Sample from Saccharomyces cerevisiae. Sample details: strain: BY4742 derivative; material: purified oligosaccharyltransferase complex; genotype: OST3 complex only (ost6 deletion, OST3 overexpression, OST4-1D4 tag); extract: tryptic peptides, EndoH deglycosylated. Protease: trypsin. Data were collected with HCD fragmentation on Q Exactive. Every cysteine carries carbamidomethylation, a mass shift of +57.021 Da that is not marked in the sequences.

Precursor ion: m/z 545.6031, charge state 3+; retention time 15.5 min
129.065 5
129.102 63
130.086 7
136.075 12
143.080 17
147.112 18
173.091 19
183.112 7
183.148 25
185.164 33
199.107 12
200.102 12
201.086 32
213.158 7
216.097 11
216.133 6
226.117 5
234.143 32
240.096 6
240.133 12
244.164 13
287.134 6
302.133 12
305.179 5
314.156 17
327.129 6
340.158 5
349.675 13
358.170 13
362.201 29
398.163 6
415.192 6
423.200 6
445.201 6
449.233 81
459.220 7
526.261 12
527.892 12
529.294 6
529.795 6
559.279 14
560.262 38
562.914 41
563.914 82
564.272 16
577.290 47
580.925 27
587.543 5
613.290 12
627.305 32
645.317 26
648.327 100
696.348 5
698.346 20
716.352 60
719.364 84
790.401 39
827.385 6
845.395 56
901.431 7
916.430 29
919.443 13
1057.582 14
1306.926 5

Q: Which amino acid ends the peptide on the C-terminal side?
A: K = lysine.

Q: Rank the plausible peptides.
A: KNDSVTAEAAAQSGASK 99%

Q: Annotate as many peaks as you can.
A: 129.07 int(GA), 129.10 y1-H2O, 130.09 y1-NH3, 143.08 int(AA), 147.11 y1, 173.09 y4-NH3²⁺, 200.10 int(AQ), 201.09 int(AE), 216.10 int(QS), 216.13 y2-H2O, 226.12 b2-NH3, 234.14 y2, 287.13 int(AQS), 302.13 int(DSV), 305.18 y3, 314.16 b6-H2O²⁺, 340.16 b3-H2O, 349.68 b7-H2O²⁺, 358.17 b3, 362.20 y4, 423.20 b8²⁺, 445.20 b4, 449.23 y5, 526.26 b5-H2O, 559.28 y6-H2O, 560.26 y6-NH3, 577.29 y6, 627.31 b6-H2O, 645.32 b6, 648.33 y7, 698.35 b7-H2O, 716.35 b7, 719.36 y8, 790.40 y9, 827.39 b8-H2O, 845.40 b8, 901.43 y10-H2O, 916.43 b9, 919.44 y10